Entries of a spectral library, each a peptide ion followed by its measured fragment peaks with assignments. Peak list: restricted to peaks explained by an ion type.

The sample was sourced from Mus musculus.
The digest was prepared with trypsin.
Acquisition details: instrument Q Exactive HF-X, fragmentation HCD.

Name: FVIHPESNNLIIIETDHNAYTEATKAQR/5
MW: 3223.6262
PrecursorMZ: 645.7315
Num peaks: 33
227.175 41 int(LI)
243.132 8 int(IE)
247.144 13 b2
251.150 8 int(IH)
302.182 5 y5^2
337.701 8 y6^2
374.215 19 y3
452.747 5 y8^2
469.295 6 a4
485.288 6 y4-NH3
497.291 18 b4
519.754 25 b9^2
578.939 15 y15^3
616.634 49 y16^3
654.328 39 y17^3
723.376 9 b6
752.862 12 y13^2
753.362 16 y13^2+i
794.379 8 y14-H2O^2
859.398 26 y15-NH3^2
867.905 60 y15^2
904.481 29 y8
924.451 95 b8
980.991 19 y17^2
1021.474 11 b9-NH3
1038.500 100 b9
1067.547 16 y9
1134.552 8 b10-NH3
1138.582 14 y10
1151.585 38 b10
1247.650 5 b11-NH3
1252.626 12 y11
1264.670 7 b11
ID confidence: very strong, 99%

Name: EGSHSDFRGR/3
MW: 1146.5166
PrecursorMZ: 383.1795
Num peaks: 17
84.045 7 immonium E-H2O
102.056 6 a1
110.072 30 immonium H
120.081 11 immonium F
175.120 8 y1
232.141 6 y2
259.646 5 y4-NH3^2
268.159 100 y4^2
292.148 4 y7^3
369.189 16 y6^2
377.175 9 p-H2O^3
393.152 7 b4-H2O
437.718 6 y7^2
480.183 3 b5-H2O
481.235 5 y8^2
595.212 14 b6-H2O
613.226 1 b6
ID confidence: very strong, 99%

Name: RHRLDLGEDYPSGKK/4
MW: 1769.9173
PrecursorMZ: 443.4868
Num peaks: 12
129.102 46 y1-H2O
136.076 79 immonium Y
147.113 12 y1
258.661 11 y5^2
332.231 6 y3
339.694 16 b5^2
370.208 5 int(PSGK)
419.262 19 y4
489.268 15 b8^2
516.314 27 y5
546.781 100 b9^2
628.310 7 b10^2
ID confidence: very strong, 99%

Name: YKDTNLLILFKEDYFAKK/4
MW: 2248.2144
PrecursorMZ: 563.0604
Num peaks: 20
199.181 76 int(LL-CO)
200.139 23 int(AK)
227.176 56 int(LL)
275.208 24 y2
276.170 23 int(FK)
331.124 12 int(DTN)
346.244 22 y3
368.188 13 b6^2
444.210 17 int(DTNL)
514.773 28 y8^2
588.309 62 y9^2
644.850 78 y10^2
656.382 24 y5
701.394 79 y11^2
735.367 100 b6
848.453 34 b7
882.428 18 y7-H2O
900.445 69 y7
1028.541 48 y8
1175.611 39 y9
ID confidence: very strong, 99%

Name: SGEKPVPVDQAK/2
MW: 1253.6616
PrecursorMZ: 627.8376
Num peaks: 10
129.102 100 y1-H2O
130.087 6 y1-NH3
147.113 10 y1
218.151 5 y2
329.185 4 y6^2
346.209 4 y3
499.254 4 b5
598.318 7 b6
657.357 21 y6
853.479 33 y8
ID confidence: very strong, 99%